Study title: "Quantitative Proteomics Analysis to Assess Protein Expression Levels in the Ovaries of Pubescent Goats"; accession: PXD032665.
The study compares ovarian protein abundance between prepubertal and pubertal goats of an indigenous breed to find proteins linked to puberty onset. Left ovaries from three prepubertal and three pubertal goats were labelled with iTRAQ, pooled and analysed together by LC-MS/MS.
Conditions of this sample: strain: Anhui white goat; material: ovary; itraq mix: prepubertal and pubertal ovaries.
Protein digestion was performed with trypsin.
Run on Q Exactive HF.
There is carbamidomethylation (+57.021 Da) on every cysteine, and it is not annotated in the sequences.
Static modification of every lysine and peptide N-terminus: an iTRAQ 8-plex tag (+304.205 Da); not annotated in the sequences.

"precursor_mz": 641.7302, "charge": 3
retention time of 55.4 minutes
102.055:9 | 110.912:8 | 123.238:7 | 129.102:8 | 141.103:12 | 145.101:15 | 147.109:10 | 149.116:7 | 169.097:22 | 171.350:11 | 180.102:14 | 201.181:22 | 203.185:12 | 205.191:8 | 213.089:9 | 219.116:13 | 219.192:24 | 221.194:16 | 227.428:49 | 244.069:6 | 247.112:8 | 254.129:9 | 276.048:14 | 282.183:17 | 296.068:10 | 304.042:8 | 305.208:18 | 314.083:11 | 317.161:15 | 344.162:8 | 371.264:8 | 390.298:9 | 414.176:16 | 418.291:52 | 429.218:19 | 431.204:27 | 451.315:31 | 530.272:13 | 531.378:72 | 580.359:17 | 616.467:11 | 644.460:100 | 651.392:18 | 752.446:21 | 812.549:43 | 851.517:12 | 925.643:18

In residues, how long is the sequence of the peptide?
12 amino acid residues.

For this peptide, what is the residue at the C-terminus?
K (lysine).

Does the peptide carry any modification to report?
Yes, the peptide carries oxidation on M7.

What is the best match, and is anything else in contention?
* ILIPALM(ox)VTAEK (very high)

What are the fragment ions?
644.460 b3, 531.378 b2, 418.291 b1, 812.549 b5, 451.315 y1, 169.097 internal PA, 752.446 y4, 651.392 y3, 925.643 b6, 305.208 whole tag, 580.359 y2, 851.517 y5, 616.467 a3, 390.298 a1, 102.055 imm E

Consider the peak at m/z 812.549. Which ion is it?
That peak, m/z 812.549, is b5: the first 5 residues (ILIPA), charge 1+.